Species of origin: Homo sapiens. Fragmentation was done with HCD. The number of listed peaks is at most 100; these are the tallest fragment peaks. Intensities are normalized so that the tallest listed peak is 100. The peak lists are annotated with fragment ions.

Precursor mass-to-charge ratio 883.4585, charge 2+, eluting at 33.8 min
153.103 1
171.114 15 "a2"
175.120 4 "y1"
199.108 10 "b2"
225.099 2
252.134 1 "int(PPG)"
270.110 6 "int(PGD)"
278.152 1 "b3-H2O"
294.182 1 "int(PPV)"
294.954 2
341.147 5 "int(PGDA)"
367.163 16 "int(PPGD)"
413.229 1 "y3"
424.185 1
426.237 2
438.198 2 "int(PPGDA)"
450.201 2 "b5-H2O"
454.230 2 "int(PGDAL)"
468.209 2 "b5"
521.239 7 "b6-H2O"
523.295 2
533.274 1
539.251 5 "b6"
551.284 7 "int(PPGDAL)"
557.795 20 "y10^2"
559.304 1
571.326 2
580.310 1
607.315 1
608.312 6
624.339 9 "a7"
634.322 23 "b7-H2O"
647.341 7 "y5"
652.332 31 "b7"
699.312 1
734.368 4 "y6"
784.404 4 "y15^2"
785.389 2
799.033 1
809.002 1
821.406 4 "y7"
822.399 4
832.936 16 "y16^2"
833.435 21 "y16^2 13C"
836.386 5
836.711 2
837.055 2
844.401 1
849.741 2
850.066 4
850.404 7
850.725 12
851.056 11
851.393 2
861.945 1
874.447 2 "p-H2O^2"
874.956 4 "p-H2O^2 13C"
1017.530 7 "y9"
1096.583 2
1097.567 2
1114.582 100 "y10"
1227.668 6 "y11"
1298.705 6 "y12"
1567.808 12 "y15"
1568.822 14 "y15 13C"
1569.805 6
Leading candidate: TPPGDALPPVSSPHTHR, 0.99
Modified residues: none
Chemical formula: C77H120N24O24
Bond coverage: 11 of 16
Protein: Epidermal growth factor receptor kinase substrate 8-like protein 2 (EPS8L2, Q9H6S3)
Protein's organism: Homo sapiens
Precursor neutral mass: 1764.902 Da
Order taken from the database: P3-D5, P9-V10, P13-H14, T15-H16